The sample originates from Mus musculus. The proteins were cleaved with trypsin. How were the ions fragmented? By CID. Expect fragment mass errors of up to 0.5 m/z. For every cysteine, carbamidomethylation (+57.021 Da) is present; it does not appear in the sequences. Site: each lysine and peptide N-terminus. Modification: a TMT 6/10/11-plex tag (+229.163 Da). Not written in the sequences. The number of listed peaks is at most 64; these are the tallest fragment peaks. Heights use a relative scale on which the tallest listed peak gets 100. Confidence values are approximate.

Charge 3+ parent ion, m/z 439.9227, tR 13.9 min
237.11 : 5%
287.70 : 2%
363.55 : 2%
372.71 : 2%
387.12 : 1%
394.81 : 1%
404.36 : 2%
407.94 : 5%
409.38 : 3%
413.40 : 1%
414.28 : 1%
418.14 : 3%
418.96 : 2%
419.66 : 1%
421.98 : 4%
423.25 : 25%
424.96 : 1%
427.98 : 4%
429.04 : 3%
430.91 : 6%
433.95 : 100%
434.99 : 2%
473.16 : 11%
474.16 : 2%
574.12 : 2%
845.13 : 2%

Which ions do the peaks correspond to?
p-H2O³⁺ (433.95), b7²⁺ (423.25), y2 (473.16), y2²⁺ (237.11), b6²⁺ (372.71), y2+i (474.16)

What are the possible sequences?
GGQGSQTPK, 85%

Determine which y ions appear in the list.
y2.

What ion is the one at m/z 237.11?
The signal at m/z 237.11 corresponds to y2²⁺, namely the last 2 residues (PK), charge 2+.

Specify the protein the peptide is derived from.
Proton-coupled zinc antiporter SLC30A9, mitochondrial (Slc30a9, Q5IRJ6), residues 72 to 80.